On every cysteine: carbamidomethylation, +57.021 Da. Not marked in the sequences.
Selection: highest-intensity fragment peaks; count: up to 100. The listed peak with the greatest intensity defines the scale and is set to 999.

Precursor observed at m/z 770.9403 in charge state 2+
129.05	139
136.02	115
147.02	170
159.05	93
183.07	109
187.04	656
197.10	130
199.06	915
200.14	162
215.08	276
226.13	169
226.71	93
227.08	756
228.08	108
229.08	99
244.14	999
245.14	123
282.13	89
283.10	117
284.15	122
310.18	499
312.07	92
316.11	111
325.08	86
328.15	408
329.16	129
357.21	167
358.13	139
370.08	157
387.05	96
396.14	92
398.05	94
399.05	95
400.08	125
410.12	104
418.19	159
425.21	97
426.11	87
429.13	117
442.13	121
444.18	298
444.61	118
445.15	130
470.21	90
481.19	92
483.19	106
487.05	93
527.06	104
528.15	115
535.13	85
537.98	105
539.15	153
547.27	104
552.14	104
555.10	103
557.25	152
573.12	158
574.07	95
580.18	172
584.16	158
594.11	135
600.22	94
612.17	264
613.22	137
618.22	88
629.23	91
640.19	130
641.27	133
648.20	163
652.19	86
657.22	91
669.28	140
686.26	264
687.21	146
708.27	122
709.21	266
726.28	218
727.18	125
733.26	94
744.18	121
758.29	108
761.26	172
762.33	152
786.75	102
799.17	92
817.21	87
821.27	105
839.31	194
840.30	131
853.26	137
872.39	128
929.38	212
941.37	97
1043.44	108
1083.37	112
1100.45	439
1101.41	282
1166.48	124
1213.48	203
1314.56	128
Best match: ILTLGNGWELSIPK
Confidence: very high, 99%
PTMs: none
Chemical formula: C72H117N17O20
Monoisotopic mass: 1539.8661 Da
Mass error: -0.0 ppm
Backbone bonds with an ion: 12 of 13
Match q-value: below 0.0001
Protein match: NifT/FixU (Tery_4128, Q10X88)
Observed mass: 1539.866 Da
Stretches of unproven order: none
Assignments:
y(1) +K	147.02
y(2) +P	244.14
y(3) +I	357.21
y(4) +S	444.18
y(5) +L	557.25
y(6) +E	686.26
y(7) +W	872.39
y(8) +G	929.38
y(9) +N	1043.44
y(10) +G	1100.45
y(11) +L	1213.48
y(12) +T	1314.56
b(2) +IL	227.08
b(3) +T	328.15
b(6) +LGN	612.17
b(7) +G	669.28
y(1)-H2O	129.05
b(3)-H2O	310.18
a(2)	199.06
a(5)	470.21
immonium W	159.05
b(6)+i	613.22
y(6)+i	687.21
y(10)+i	1101.41

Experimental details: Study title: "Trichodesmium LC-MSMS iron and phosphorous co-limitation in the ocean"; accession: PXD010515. Sample: Trichodesmium erythraeum IMS101. Sample conditions: strain: IMS101. Proteins were subjected to digestion with trypsin. Spectra were acquired on Orbitrap Fusion. Fragment m/z values are accurate only to about 0.5.